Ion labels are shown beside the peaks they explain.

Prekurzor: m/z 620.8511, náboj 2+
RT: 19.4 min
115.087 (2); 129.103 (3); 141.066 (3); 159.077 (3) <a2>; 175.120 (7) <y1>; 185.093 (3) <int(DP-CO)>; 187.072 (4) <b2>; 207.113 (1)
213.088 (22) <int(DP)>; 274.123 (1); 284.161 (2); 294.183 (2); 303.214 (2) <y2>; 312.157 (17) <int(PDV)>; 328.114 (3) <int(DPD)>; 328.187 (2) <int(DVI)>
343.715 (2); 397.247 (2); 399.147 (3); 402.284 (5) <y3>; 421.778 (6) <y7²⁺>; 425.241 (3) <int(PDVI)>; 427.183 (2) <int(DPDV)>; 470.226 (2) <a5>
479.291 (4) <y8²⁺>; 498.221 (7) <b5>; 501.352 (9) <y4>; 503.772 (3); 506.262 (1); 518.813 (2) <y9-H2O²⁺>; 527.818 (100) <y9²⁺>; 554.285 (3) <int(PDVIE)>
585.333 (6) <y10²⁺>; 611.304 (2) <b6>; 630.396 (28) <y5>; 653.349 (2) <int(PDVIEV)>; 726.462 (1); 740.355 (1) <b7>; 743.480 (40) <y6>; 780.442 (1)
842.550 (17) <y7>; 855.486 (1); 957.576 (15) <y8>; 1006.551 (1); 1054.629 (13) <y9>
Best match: ADPDVIEVVKR
Posterior probability: 0.99
Elemental formula: C54H93N15O18
Calculated mass: 1239.6823 Da
Precursor error: +4.3 ppm
Intensity explained: 92%
Protein match: Methyl-coenzyme M reductase subunit gamma (mcrG, Q6LWZ6)
Residues: 230-240
Residues whose order the peaks leave open: none

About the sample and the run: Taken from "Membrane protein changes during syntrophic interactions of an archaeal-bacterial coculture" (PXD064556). Organisms in this study: Nitratidesulfovibrio vulgaris str. Hildenborough and Methanococcus maripaludis S2. Conditions of this sample: material: whole cells; medium: CCMA medium, anaerobic, 37 °C; time: stationary phase. Enzyme: trypsin. Peptides were fragmented with HCD and the spectra were recorded on Orbitrap Exploris 480.